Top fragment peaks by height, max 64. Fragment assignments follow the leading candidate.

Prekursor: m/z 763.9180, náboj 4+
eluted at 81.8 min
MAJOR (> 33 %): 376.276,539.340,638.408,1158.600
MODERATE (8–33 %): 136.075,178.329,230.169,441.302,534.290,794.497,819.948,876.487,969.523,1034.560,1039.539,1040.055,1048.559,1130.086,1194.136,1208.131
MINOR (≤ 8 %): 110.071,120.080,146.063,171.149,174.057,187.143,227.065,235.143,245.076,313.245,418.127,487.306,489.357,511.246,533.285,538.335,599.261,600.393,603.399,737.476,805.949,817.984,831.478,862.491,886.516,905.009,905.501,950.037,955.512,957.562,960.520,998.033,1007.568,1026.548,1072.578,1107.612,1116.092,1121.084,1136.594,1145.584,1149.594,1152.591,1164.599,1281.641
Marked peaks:
- y1, 376.276
- y2, 539.340
- y3, 638.408
- y4, 737.476
- y5, 794.497
- y6, 957.562
- y12^2+, 886.516
- y14^2+, 1007.568
- b1, 174.057
- b3, 418.127
- b7, 1152.591
- b8, 1281.641
- b9^2+, 819.948
- b10^2+, 876.487
- b11^2+, 905.009
- b12^2+, 969.523
- b13^2+, 998.033
- b14^2+, 1048.559
- b15^2+, 1130.086
- b16^2+, 1158.600
- b17^2+, 1208.131
- b6-H2O^2+, 511.246
- b14-H2O^2+, 1039.539
- b14-NH3^2+, 1040.055
- b15-H2O^2+, 1121.084
- b16-H2O^2+, 1149.594
- a1, 146.063
- internal ED-H2O, 227.065
- internal ED, 245.076
- internal EK(tmt), 487.306
- internal K(tmt)IE, 600.393
- immonium Y, 136.075
- tag ion, 230.169
Hits: {"(ac)-MEDYTK(tmt)IEK(tmt)IGEGTYGVVYK(tmt)": 0.99}
Chemical formula: C131[13C]12H225N26[15N]3O41S
Theoretical neutral mass: 3051.6447 Da
Error: -0.6 ppm
Explained intensity: 76%
Bond coverage: 16 of 19
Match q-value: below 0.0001
Source protein: Cyclin-dependent kinase 1 (CDK1, P06493)
Protein's organism: Homo sapiens
Order taken from the database: E2-D3, Y4-K6

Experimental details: This one is from Homo sapiens. The digest was prepared with trypsin. Acquisition details: instrument Orbitrap Fusion Lumos, fragmentation HCD.